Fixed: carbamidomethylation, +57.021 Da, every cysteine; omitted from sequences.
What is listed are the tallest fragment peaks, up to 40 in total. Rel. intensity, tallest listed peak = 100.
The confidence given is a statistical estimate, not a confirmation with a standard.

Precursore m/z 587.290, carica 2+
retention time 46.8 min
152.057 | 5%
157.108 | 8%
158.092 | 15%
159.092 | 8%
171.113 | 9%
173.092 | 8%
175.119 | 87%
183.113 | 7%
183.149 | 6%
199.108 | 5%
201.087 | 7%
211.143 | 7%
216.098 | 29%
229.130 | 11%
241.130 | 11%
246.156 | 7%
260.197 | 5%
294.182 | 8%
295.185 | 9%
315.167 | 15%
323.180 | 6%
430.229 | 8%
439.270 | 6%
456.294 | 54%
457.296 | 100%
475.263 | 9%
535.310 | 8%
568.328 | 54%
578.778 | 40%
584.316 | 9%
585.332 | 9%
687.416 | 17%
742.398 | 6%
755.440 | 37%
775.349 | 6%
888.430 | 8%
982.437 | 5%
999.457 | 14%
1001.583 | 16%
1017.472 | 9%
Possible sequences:
  RELGAGWNDR (confidence 99%)
Monoisotopic mass: 1172.5687 Da; Share of listed intensity explained: 31%; Cleavages seen: 5 of 9; Protein: Uncharacterized protein (SPO1751, Q5LSL6); Taxon: Ruegeria pomeroyi; Observed mass: 1172.565 Da
Peak identities: 175.119 [y1 +R], 775.349 [y7], 888.430 [y8 +L], 1017.472 [y9 +E], 584.316 [b6], 999.457 [b9 +WND], 157.108 [y1-H2O], 158.092 [y1-NH3], 982.437 [b9-NH3], 578.778 [precursor-NH3++], 159.092 [W immonium]

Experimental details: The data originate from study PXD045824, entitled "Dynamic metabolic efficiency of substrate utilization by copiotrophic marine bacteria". Species in the dataset: Alteromonas macleodii and Ruegeria pomeroyi DSS-3. Sample details: strain: DSS-3; material: cells; medium: glucose + acetate. enzyme=trypsin. The mass spectrometer was Orbitrap Fusion.